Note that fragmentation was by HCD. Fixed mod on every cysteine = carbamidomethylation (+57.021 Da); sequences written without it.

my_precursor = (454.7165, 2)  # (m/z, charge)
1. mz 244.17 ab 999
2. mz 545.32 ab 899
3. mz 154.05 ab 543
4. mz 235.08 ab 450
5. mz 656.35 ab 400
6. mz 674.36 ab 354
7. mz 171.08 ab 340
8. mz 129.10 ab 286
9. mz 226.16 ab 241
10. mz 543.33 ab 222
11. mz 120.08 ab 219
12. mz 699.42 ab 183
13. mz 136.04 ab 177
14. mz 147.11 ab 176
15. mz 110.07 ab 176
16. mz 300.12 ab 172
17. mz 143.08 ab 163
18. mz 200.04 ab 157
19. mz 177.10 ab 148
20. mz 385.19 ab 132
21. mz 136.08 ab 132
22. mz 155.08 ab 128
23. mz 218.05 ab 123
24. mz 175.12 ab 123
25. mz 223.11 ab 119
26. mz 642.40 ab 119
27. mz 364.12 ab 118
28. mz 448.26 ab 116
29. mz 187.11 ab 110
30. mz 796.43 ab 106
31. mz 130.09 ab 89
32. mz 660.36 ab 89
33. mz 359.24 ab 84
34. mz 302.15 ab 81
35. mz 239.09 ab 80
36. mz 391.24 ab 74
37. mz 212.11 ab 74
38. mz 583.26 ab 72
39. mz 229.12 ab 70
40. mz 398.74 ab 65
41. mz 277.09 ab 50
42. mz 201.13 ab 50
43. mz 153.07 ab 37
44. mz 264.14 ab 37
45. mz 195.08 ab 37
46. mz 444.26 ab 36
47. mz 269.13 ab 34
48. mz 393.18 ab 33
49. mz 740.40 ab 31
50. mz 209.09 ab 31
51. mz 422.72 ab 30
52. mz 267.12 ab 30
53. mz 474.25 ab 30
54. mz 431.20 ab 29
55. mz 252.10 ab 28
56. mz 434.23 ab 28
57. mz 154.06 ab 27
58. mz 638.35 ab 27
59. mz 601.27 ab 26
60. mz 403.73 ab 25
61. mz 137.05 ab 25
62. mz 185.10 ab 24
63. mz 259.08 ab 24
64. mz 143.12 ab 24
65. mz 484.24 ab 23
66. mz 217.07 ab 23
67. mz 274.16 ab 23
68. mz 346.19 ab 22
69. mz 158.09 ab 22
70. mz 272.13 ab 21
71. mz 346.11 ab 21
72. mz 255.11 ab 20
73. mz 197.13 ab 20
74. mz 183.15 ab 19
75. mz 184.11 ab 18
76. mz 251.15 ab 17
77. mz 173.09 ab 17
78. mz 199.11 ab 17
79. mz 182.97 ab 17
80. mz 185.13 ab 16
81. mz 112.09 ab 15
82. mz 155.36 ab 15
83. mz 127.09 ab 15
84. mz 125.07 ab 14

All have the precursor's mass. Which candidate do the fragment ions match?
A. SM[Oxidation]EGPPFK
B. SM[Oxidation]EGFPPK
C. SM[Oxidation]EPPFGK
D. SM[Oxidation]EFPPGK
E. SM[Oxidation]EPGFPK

Option E.

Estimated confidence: 99%
Labelled peaks: 120.08 [imm. F], 127.09 [PG-CO internal], 129.10 [y1-H2O], 130.09 [y1-NH3], 147.11 [y1], 155.08 [PG internal], 171.08 [b2-CH4SO], 217.07 [b2-H2O], 226.16 [y2-H2O], 235.08 [b2], 244.17 [y2], 259.08 [M[Oxidation]E-H2O internal], 277.09 [M[Oxidation]E internal], 300.12 [b3-CH4SO], 302.15 [PGF internal], 346.11 [b3-H2O], 364.12 [b3], 391.24 [y3], 422.72 [p-CH4SO^2], 431.20 [EPGF internal], 448.26 [y4], 545.32 [y5], 601.27 [b6-CH4SO], 656.35 [y6-H2O], 674.36 [y6]